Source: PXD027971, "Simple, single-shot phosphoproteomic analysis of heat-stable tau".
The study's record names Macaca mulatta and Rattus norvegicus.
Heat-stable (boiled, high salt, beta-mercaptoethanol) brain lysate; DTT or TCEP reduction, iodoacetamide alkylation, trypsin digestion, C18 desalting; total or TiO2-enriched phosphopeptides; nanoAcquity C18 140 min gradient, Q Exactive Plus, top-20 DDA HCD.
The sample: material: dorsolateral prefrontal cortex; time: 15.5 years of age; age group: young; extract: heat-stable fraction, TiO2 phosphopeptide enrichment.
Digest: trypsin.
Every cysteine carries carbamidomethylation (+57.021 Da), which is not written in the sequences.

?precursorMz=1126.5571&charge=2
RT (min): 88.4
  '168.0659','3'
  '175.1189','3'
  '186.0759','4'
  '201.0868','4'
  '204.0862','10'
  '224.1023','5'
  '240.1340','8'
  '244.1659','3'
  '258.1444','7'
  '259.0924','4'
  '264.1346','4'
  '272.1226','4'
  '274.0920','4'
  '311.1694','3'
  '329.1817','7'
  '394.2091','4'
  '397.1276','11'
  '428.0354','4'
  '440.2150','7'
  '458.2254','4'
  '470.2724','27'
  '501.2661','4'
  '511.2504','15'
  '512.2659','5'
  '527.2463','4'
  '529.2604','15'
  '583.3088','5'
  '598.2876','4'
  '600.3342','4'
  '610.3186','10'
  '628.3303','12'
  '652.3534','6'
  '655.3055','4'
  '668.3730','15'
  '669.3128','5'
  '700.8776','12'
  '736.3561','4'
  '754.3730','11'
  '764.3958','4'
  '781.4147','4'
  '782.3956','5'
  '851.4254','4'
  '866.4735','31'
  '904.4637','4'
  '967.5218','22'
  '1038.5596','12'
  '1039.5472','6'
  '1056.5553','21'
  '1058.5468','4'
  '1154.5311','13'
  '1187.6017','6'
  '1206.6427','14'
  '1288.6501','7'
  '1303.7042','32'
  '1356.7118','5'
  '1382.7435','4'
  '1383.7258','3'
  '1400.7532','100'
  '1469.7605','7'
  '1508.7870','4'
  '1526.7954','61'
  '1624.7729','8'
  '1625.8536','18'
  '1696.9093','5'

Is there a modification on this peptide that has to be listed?
Yes. The peptide carries the following: phosphorylation on S9.

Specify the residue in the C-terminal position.
Arginine, symbol R.

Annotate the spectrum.
175.1189 y1, 470.2724 y4, 668.3730 y6, 866.4735 y8, 967.5218 y9, 1038.5596 y10, 1206.6427 y12, 1303.7042 y13, 652.3534 y13^2, 1400.7532 y14, 700.8776 y14^2, 1624.7729 y16, 258.1444 b3, 329.1817 b4, 458.2254 b5, 529.2604 b6, 628.3303 b7, 1382.7435 y14-H2O, 1383.7258 y14-NH3, 1526.7954 y16-H3PO4, 1625.8536 y17-H3PO4, 1696.9093 y18-H3PO4, 240.1340 b3-H2O, 311.1694 b4-H2O, 440.2150 b5-H2O, 511.2504 b6-H2O, 610.3186 b7-H2O, 754.3730 b9-H3PO4, 851.4254 b10-H3PO4, 1187.6017 b14-H3PO4, 1288.6501 b15-H3PO4, 501.2661 a6, 600.3342 a7, 201.0868 int AE, 272.1226 int AEA

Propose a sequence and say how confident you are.
GSLAEAVGS[Phospho]PPPAATPTPTPPTR [99%]

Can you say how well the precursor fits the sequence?
+4.9 ppm, based on a calculated m/z of 1126.5516.